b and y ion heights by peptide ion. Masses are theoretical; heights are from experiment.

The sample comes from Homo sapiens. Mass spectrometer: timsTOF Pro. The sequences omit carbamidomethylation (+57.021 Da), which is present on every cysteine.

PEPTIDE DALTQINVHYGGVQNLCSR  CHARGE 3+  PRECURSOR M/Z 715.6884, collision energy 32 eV
300.155 71 b3+
389.187 61 y6++
401.203 66 b4+
535.266 39 y4+
577.275 18 y10++
645.804 36 y11++
649.309 59 y5+
695.338 64 y12++
752.360 89 y13++
777.367 51 y6+
808.902 21 y14++
872.931 84 y15++
876.436 22 y7+
923.455 100 y16++
933.457 8 y8+
979.997 49 y17++
990.479 56 y9+
1389.669 17 y12+

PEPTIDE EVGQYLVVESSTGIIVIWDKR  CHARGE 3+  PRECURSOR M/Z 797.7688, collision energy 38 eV
229.118 58 b2+
303.214 29 y2+
359.206 55 y5++
414.198 63 b4+
418.241 41 y3+
577.262 66 b5+
604.320 28 y4+
687.891 66 y12++
717.404 12 y5+
752.412 78 y13++
789.414 27 b7+
801.946 61 y14++
816.473 43 y6+
851.480 59 y15++
908.022 77 y16++
929.557 55 y7+
989.554 80 y17++
1042.641 40 y8+
1082.094 100 y19++
1104.557 60 b10+
1200.710 15 y10+
1374.774 58 y12+
1503.817 42 y13+
1701.953 24 y15+

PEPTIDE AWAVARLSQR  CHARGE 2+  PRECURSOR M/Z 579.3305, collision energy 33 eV
258.124 89 b2+
303.178 62 y2+
329.161 100 b3+
499.266 63 b5+
503.294 38 y4+
655.367 41 b6+
730.432 42 y6+
900.537 60 y8+
983.542 45 b9+

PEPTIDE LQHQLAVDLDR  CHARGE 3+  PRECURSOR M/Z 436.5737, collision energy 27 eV
290.146 25 y2+
379.209 41 b3+
403.230 62 y3+
507.267 90 b4+
518.257 100 y4+
617.325 76 y5+
620.352 26 b5+
688.362 23 y6+
691.389 31 b6+
801.446 39 y7+
929.505 43 y8+

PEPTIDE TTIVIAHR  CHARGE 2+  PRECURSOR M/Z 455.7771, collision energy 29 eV
312.178 36 y2+
316.187 43 b3+
383.215 57 y3+
496.299 62 y4+
595.367 100 y5+
708.452 54 y6+
809.499 29 y7+

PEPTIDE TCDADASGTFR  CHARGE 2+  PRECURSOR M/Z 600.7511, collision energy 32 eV
567.289 34 y5+
634.214 57 b6+
638.326 53 y6+
753.353 100 y7+
824.390 31 y8+
939.417 46 y9+
1099.447 31 y10+

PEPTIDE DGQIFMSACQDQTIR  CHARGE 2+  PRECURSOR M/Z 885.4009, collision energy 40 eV
301.114 42 b3+
561.267 100 b5+
632.336 61 y5+
760.395 33 y6+
779.339 30 b7+
920.425 23 y7+
991.463 31 y8+
1078.495 49 y9+
1356.604 16 y11+

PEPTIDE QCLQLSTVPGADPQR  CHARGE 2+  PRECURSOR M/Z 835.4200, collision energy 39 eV
400.230 65 y3+
402.181 58 b3+
740.369 76 y7+
839.437 100 y8+
1027.517 59 y10+
1027.524 37 b9+
1140.601 46 y11+

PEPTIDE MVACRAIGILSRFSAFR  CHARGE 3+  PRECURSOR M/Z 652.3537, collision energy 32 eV
345.165 100 b6++
393.224 71 y3+
401.707 61 b7++
435.733 62 y7++
577.327 44 y10++
618.285 72 b5+
689.322 60 b6+
802.406 53 b7+
870.458 54 y7+
983.542 29 y8+
1096.626 6 y9+

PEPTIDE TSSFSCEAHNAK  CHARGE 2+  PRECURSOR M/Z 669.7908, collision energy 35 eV
332.193 56 y3+
469.252 57 y4+
669.331 26 y6+
799.293 49 b7+
829.362 100 y7+
916.394 35 y8+
1063.463 28 y9+
1121.432 31 b10+
1150.495 50 y10+
1237.527 5 y11+

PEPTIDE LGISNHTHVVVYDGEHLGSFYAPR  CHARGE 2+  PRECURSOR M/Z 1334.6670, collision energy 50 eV
622.331 13 b6+
1058.574 26 b10+
1157.643 100 b11+
1348.628 64 y12+
1492.754 99 b14+

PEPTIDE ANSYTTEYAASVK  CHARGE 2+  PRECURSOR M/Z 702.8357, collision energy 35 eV
273.119 36 b3+
333.213 26 y3+
404.250 32 y4+
436.183 24 b4+
475.287 26 y5+
537.230 30 b5+
638.351 38 y6+
767.393 28 y7+
868.441 100 y8+
969.489 84 y9+
1132.552 22 y10+
1219.584 41 y11+

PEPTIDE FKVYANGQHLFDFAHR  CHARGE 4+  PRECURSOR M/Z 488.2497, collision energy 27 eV
276.171 100 b2+
312.178 39 y2+
375.239 65 b3+
383.215 7 y3+
530.283 56 y4+
538.302 33 b4+
609.340 50 b5+
614.305 75 y10++
645.310 48 y5+
792.379 35 y6+
905.463 61 y7+
1042.522 67 y8+